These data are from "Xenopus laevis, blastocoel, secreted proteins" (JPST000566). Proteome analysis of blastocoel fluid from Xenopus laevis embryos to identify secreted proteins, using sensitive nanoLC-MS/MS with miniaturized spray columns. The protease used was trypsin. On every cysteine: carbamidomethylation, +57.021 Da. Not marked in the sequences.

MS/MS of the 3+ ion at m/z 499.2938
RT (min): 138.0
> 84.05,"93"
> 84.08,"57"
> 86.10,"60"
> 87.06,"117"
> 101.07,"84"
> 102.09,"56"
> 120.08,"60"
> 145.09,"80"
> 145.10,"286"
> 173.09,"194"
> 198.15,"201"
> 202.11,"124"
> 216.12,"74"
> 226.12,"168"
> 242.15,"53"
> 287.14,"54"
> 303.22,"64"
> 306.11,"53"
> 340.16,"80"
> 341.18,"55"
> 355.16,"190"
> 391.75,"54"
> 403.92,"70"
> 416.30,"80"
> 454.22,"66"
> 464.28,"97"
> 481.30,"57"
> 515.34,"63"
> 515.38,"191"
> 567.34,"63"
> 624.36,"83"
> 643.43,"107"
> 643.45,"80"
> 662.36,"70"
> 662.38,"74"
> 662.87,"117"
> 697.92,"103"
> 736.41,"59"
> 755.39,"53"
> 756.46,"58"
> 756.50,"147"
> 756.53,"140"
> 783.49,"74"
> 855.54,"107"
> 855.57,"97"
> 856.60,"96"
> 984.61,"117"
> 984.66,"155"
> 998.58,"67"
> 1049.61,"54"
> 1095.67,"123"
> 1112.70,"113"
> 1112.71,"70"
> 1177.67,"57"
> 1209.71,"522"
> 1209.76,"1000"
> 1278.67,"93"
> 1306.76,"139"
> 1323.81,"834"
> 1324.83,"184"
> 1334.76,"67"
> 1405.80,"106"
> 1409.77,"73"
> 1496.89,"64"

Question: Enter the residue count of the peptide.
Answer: 13 amino acid residues.

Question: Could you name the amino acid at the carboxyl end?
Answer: Lysine (K)

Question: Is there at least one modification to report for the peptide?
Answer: No, nothing to report.

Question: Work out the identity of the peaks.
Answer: 303.22 y2 +RK, 416.30 y3 +L, 515.38 y4 +V, 643.43 y5 +Q, 756.50 y6 +L, 855.57 y7 +V, 984.61 y8 +E, 1112.70 y9 +Q, 1209.71 y10 +P, 403.92 y10(3+), 1323.81 y11 +N, 662.38 y11(2+), 697.92 y12(2+) +A, 173.09 b2 +TA, 287.14 b3 +N, 1095.67 y9-NH3, 1306.76 y11-NH3, 145.10 a2, 84.05 imm E-H2O, 84.08 imm K-NH3, 87.06 imm N, 101.07 imm Q, 1324.83 y11 13C

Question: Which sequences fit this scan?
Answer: TANPQEVLQVLRK 99%